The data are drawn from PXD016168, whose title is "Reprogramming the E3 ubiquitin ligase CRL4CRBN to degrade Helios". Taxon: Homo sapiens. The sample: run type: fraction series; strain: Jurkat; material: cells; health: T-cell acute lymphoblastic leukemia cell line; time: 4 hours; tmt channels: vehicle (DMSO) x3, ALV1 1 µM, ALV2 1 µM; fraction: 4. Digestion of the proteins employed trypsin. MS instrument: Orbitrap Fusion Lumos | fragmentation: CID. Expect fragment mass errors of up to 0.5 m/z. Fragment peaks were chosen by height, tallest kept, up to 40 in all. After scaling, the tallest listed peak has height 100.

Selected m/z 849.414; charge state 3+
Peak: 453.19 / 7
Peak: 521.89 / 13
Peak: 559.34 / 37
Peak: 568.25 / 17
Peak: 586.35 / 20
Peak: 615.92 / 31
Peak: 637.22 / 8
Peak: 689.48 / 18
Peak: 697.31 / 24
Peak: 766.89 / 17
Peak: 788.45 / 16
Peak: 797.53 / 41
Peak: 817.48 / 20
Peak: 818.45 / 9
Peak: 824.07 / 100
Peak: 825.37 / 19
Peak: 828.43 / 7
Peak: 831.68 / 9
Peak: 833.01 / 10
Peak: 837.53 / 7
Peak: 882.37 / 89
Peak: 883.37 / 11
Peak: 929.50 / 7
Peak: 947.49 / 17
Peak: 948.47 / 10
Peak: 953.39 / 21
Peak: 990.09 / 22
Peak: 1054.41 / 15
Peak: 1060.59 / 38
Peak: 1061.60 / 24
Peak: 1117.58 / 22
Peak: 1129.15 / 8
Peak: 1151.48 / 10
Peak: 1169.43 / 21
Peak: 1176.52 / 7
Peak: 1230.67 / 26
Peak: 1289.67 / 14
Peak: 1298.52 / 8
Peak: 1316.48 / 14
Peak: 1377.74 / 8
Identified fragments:
y3 453.19
y4 568.25
y5 697.31
y6 825.37
y7 882.37
y8 953.39
y9 1054.41
y10 1169.43
y11 1316.48
b4 586.35
b7 947.49
b8 1060.59
b9 1117.58
b9^2 559.34
b10 1230.67
b10^2 615.92
b11 1377.74
b11^2 689.48
b13^2 797.53
b14^2 833.01
b17^2 990.09
b19^2 1129.15
y10-H2O 1151.48
y11-H2O 1298.52
b6-H2O 828.43
b7-H2O 929.50
b13-H2O^2 788.45
b14-H2O^2 824.07
y7+i 883.37
b7+i 948.47
b8+i 1061.60
Proposed sequence: (+229.16)-IGGEPYTLGLFDTAGQEDYDR (confidence 99%)
PTMs: a TMT 6/10/11-plex tag on the N-terminus
Explained intensity: 87%
Bond coverage: 14 of 20
Protein's organism: Homo sapiens
Stretches of unproven order: I1-E4, P5-T7, D20-R21